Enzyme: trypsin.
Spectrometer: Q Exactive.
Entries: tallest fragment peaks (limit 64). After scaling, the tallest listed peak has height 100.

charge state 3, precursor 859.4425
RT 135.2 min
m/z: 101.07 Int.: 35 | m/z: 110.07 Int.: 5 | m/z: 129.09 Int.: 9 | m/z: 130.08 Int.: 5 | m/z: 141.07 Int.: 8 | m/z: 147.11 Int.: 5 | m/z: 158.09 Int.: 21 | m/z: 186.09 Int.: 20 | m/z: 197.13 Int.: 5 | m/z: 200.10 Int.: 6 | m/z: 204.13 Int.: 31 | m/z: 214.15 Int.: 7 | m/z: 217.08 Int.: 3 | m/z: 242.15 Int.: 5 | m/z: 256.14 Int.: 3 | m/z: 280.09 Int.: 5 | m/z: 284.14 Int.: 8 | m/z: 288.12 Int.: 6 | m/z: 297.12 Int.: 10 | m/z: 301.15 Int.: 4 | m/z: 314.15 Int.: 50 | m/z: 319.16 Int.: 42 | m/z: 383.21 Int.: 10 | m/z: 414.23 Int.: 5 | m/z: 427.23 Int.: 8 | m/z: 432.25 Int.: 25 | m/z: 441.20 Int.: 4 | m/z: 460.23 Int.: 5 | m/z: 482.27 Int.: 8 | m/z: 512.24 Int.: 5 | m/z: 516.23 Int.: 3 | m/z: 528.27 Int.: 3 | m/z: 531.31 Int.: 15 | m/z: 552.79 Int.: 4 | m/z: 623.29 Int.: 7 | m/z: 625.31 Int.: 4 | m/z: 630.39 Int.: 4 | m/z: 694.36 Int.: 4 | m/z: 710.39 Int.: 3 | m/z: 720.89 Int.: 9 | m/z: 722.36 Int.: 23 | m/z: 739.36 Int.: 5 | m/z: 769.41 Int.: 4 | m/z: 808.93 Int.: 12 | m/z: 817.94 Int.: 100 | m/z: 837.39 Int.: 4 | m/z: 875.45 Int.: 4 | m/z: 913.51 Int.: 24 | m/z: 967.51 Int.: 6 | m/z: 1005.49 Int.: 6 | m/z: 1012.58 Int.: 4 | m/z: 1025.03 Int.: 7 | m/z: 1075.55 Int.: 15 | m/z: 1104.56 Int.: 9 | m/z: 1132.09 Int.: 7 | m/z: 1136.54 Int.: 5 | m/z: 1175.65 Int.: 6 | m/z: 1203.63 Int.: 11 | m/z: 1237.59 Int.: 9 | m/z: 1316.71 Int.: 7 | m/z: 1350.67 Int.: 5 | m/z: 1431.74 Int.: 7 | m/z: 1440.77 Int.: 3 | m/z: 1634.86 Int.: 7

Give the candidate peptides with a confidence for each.
NAQLTDALDPPHQYVPWVVIN(deam)GK
Confidence: confident, 99%
Other candidates: none

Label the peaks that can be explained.
817.94 = y14++, 314.15 = b3, 319.16 = y3, 101.07 = Q immonium, 204.13 = y2, 432.25 = y4, 913.51 = y8, 722.36 = internal PPHQYV, 158.09 = a2, 531.31 = y5, 1075.55 = y19++, 383.21 = internal VPW, 297.12 = b3-NH3, 720.89 = y12++, 284.14 = internal PW, 427.23 = b4, 482.27 = internal VPWV, 1634.86 = y14, 1132.09 = y20++, 623.29 = internal PPHQY, 1025.03 = y18++, 200.10 = internal AQ, 1175.65 = y10, 967.51 = y17++, 110.07 = H immonium, 147.11 = y1, 460.23 = internal PPHQ, 197.13 = internal VP, 875.45 = y15++, 630.39 = y6, 769.41 = y13++, 1012.58 = y9, 625.31 = internal PHQYV, 256.14 = internal PW-CO, 710.39 = internal PWVVIN(deam), 1440.77 = y12, 217.08 = internal TD

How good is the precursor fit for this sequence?
Expected m/z 859.4430; deviation -0.5 ppm.

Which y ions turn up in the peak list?
y1, y2, y3, y4, y5, y6, y8, y9, y10, y12, y13, y14, y15, y17, y18, y19 and y20.

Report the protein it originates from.
Gamma-interferon-inducible lysosomal thiol reductase (IFI30, A0A8V1AG08), residues 346 to 368; the same sequence is also encoded elsewhere (other genes: 1).

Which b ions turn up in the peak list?
b3 and b4.